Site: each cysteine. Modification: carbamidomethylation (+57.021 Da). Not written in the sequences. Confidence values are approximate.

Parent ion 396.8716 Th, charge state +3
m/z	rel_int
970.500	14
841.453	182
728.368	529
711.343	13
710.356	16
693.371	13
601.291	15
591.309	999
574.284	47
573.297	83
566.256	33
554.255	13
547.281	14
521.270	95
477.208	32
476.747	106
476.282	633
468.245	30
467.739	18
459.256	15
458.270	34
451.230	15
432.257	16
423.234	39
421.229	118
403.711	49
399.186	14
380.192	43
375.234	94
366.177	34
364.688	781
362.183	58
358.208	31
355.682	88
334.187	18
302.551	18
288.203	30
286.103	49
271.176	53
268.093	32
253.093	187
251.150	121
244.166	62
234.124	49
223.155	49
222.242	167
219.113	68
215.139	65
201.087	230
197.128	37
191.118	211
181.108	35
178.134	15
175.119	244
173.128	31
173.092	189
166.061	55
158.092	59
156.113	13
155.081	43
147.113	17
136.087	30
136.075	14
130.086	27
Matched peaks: y1-NH3 at 158.092; int(AE-CO) at 173.092; y1 at 175.119; a2 at 191.118; int(AE) at 201.087; b2 at 219.113; int(LH-CO) at 223.155; int(LH) at 251.150; int(HD) at 253.093; y2-NH3 at 271.176; y2 at 288.203; y6-H2O^2+ at 355.682; y3-NH3 at 358.208; int(ELH-H2O) at 362.183; y6^2+ at 364.688; int(LHD) at 366.177; y3 at 375.234; int(ELH) at 380.192; y7^2+ at 421.229; int(AELH) at 451.230; y4-H2O at 458.270; y4-NH3 at 459.256; y4 at 476.282; y8-H2O^2+ at 476.747; y9^2+ at 521.270; y5-H2O at 573.297; y5-NH3 at 574.284; y5 at 591.309; y6-H2O at 710.356; y6-NH3 at 711.343; y6 at 728.368; y7 at 841.453; y8 at 970.500
Peptide matches:
#1 FAELHDTSLR (0.99)
Mods: none; Chemical formula: C52H81N15O17; Calculated monoisotopic mass: 1187.5935 Da; Mass error: -0.4 ppm; Protein match: Acetyl-CoA carboxylase (KK1_025241, A0A151SDE1); Protein positions: 2124-2133; Organism: Cajanus cajan; Measured neutral mass: 1187.593 Da

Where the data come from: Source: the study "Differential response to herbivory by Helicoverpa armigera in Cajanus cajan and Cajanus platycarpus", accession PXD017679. In terms of species, the sample is from Cajanus cajan. Sample details: material: leaf. Cleaved with trypsin. Acquisition was done on Q Exactive HF.